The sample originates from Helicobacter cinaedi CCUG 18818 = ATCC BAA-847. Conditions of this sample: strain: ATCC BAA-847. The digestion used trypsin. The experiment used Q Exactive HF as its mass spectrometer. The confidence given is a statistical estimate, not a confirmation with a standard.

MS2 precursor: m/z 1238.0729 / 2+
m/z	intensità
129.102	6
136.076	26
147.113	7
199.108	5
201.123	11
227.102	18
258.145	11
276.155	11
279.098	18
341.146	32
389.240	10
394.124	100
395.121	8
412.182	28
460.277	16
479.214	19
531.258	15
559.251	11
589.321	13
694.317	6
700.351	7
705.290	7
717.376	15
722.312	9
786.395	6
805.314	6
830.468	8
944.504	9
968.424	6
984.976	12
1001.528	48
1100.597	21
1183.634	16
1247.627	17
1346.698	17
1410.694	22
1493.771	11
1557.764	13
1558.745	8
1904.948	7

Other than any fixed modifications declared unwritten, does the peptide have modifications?
Yes, the peptide bears oxidation on M11.

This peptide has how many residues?
21 residues.

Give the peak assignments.
ion	m/z
y1+ +K	147.113
y2+ +E	276.155
y3+ +L	389.240
y4+ +A	460.277
y5+ +E	589.321
y6+ +Q	717.376
y7+ +I	830.468
y8+ +N	944.504
y9+ +G	1001.528
y10+ +V	1100.597
y11+ +M[Oxidation]	1247.627
y12+ +Y	1410.694
y13+ +F	1557.764
y17++	984.976
b2+ +YD	279.098
b3+ +D	394.124
y1-H2O+	129.102
y2-H2O+	258.145
y6-NH3+	700.351
y11-CH4SO+	1183.634
y12-CH4SO+	1346.698
y13-CH4SO+	1493.771
y17-CH4SO+	1904.948
int(PE-CO)	199.108
int(PE)	227.102
int(PEN)	341.146
int(PENA)	412.182
int(PENAF)	559.251
int(PENAFY)	722.312
imm(Y)	136.076

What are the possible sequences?
YDDIPENAFYM[Oxidation]VGNIQEALEK
Assignment confidence: secure, 99%

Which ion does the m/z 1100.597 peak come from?
m/z 1100.597 corresponds to y10+, i.e. the last 10 residues (VGNIQEALEK), charge 1+.

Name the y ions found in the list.
y1, y2, y3, y4, y5, y6, y7, y8, y9, y10, y11, y12, y13 and y17.